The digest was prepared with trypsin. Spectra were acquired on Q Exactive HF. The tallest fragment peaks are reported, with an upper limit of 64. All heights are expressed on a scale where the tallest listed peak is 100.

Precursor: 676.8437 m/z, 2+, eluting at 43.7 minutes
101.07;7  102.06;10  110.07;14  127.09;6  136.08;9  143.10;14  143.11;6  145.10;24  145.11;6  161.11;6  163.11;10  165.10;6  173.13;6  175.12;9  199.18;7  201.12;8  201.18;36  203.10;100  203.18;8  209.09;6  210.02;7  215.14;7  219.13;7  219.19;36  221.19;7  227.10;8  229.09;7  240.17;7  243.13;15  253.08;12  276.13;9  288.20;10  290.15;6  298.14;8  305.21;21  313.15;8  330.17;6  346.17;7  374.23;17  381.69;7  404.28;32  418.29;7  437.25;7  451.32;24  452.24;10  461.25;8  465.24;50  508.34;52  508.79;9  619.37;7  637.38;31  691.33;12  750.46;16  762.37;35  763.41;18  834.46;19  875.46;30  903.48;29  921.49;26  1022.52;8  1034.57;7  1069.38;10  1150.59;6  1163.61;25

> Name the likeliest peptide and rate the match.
{"[iTRAQ8plex]-C[Carbamidomethyl]PEALFQPS": 0.99}

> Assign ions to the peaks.
203.10 -> y2, 465.24 -> b1, 762.37 -> b4, 875.46 -> b5, 305.21 -> whole tag, 691.33 -> b3, 102.06 -> E immonium, 298.14 -> internal PEA, 1022.52 -> b6, 313.15 -> y3-H2O, 101.07 -> Q immonium, 437.25 -> a1, 1150.59 -> b7